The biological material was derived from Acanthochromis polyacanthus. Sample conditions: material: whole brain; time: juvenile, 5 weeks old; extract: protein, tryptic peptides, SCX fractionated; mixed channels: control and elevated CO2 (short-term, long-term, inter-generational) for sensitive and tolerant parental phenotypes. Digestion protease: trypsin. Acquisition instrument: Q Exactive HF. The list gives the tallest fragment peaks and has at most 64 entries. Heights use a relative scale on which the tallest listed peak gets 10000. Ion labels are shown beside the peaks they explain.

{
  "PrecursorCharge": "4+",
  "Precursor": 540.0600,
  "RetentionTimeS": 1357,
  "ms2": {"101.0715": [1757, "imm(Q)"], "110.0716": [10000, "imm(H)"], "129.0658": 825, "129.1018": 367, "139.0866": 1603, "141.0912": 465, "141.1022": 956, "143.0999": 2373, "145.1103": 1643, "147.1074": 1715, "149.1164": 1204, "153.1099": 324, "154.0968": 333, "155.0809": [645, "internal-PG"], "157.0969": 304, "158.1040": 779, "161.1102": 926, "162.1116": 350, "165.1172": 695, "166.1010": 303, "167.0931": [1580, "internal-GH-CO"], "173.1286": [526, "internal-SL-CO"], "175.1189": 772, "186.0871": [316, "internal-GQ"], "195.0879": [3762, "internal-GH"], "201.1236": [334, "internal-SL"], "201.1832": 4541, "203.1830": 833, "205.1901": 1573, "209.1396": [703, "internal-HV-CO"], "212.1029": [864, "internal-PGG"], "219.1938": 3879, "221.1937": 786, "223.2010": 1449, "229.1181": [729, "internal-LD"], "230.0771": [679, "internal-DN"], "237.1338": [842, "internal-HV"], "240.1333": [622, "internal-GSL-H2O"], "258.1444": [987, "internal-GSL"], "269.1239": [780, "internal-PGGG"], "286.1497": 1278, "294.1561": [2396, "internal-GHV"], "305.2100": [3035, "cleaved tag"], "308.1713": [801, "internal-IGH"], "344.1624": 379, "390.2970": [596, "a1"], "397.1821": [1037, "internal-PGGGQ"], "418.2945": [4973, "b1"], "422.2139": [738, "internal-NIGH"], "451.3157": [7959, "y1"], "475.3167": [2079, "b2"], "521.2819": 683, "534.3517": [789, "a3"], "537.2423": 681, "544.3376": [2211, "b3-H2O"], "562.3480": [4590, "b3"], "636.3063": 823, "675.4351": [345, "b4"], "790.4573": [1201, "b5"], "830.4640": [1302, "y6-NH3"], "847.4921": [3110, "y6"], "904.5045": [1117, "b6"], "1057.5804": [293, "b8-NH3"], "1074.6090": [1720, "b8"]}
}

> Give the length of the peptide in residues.
A total of 16 residues.

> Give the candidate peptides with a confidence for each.
[+304.2054]-IGSLDNIGHVPGGGQK[+304.2054]
ID confidence: 99%

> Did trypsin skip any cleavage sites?
There are none.

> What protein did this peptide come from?
Microtubule-associated protein (A0A3Q1GZZ7), residues 377 to 392 (other genes whose proteins hold it: 5).